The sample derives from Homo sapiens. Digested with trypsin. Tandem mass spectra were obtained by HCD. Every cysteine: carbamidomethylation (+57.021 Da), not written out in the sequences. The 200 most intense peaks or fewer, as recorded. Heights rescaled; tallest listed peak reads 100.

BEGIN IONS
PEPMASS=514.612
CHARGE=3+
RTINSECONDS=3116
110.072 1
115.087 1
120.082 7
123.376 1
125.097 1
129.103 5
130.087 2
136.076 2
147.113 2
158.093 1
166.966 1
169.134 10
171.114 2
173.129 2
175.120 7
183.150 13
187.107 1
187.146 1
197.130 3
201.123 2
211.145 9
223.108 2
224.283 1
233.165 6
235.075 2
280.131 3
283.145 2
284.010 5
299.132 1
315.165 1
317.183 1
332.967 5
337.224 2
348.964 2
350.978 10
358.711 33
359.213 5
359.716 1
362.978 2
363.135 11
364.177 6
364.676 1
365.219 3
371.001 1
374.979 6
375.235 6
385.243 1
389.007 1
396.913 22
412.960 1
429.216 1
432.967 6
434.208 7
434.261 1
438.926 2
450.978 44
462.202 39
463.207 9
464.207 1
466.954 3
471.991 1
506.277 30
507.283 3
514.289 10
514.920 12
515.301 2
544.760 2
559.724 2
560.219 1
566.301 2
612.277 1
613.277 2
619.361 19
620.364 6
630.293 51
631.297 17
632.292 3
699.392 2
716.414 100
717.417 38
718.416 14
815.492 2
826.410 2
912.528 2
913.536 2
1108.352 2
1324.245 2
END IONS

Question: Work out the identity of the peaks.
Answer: 158.093 is y_1-NH3, 169.134 is int. VP-CO, 173.129 is int. SL-CO, 175.120 is y_1, 183.150 is int. PL-CO, 197.130 is int. VP, 201.123 is int. SL, 211.145 is int. PL, 235.075 is b_2, 315.165 is int. SQV, 358.711 is y_6 2+, 359.213 is y_6 2+ isotope, 359.716 is y_6 2+ 2nd isotope, 363.135 is b_3, 365.219 is int. VPAP, 375.235 is y_3, 429.216 is int. PLMS, 434.208 is a_4, 462.202 is b_4, 463.207 is b_4 isotope, 464.207 is b_4 2nd isotope, 506.277 is y_4, 507.283 is y_4 isotope, 612.277 is b_6-H2O, 619.361 is y_5, 620.364 is y_5 isotope, 630.293 is b_6, 631.297 is b_6 isotope, 699.392 is y_6-NH3, 716.414 is y_6, 717.417 is y_6 isotope, 718.416 is y_6 2nd isotope, 826.410 is b_8, 912.528 is y_8, 913.536 is y_8 isotope

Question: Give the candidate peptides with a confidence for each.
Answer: M(+15.99)SQVPAPVPLMSLR - 0.99